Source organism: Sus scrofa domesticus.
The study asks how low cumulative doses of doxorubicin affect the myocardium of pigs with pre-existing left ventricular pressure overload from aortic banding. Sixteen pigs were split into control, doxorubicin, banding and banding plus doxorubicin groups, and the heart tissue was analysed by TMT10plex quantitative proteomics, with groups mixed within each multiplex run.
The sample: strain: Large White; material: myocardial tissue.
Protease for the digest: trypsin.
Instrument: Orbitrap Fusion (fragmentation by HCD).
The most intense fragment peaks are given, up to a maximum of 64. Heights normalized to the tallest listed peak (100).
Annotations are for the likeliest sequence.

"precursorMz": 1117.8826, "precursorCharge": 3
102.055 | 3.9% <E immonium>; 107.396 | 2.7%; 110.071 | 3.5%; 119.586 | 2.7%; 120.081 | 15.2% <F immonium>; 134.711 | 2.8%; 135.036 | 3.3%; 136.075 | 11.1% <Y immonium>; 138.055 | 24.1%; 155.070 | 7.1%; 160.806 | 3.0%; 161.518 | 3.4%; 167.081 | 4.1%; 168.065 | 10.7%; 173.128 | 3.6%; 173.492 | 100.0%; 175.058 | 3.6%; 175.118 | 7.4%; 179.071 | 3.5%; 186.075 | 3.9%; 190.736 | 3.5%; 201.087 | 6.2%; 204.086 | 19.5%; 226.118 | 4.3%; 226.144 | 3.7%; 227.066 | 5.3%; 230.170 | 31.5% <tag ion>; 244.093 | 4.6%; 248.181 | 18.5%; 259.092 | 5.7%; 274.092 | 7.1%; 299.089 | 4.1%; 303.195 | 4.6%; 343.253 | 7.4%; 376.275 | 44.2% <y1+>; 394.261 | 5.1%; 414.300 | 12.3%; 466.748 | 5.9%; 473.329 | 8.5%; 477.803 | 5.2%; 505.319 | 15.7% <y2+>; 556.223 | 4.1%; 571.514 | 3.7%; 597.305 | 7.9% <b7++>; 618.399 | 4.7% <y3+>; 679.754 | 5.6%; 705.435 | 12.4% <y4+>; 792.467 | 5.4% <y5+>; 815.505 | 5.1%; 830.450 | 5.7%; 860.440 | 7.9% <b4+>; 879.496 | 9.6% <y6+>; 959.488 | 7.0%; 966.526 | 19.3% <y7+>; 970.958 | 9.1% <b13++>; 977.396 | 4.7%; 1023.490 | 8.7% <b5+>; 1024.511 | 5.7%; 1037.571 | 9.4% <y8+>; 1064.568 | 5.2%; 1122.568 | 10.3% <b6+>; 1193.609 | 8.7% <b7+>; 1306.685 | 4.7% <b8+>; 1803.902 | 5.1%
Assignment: [+229.1629]-EK[+100.0160]LC[+57.0215]YVALDFENEMATAASSSSLEK[+229.1629] 0.90
Calculated monoisotopic mass: 3350.6304 Da; Error: -1.3 ppm; Share of listed intensity explained: 39%; Backbone bonds with an ion: 14 of 24; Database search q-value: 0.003; Neutral mass: 3350.626 Da